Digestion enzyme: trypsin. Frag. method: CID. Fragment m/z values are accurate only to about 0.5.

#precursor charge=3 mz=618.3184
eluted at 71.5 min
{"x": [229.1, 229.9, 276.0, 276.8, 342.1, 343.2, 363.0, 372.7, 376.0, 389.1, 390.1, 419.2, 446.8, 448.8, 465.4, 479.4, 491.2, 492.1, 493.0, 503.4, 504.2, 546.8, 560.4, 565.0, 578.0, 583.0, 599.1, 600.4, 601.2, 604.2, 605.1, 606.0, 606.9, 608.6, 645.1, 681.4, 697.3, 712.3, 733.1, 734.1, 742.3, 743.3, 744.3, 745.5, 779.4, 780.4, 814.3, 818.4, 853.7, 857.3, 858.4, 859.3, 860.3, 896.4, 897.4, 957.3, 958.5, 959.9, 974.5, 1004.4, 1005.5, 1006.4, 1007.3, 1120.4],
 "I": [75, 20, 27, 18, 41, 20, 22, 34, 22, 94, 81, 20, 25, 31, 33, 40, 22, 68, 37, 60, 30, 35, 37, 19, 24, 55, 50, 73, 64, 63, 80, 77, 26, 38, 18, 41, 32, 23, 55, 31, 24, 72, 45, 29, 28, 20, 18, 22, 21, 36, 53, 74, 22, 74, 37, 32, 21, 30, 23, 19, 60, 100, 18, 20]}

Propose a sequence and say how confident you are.
AKELWDTLYQLETDK
Match confidence: 98%

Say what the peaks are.
605.1 = y5, 896.4 = y7, 743.3 = b6, 492.1 = y4, 733.1 = y6, 744.3 = b6 M+1, 681.4 = b11^2, 479.4 = b8^2, 897.4 = y7 M+1, 957.3 = b8, 448.8 = y7^2, 734.1 = y6 M+1, 818.4 = y13-H2O^2, 363.0 = y3, 853.7 = b14^2, 958.5 = b8 M+1, 1120.4 = b9

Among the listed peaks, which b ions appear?
b6, b8, b9, b11 and b14.

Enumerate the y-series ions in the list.
y3, y4, y5, y6 and y7.

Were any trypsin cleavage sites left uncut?
Number missed: 1, directly after K2.

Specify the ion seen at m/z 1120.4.
m/z 1120.4 is due to b9, that is, the first 9 residues (AKELWDTLY), charge 1+.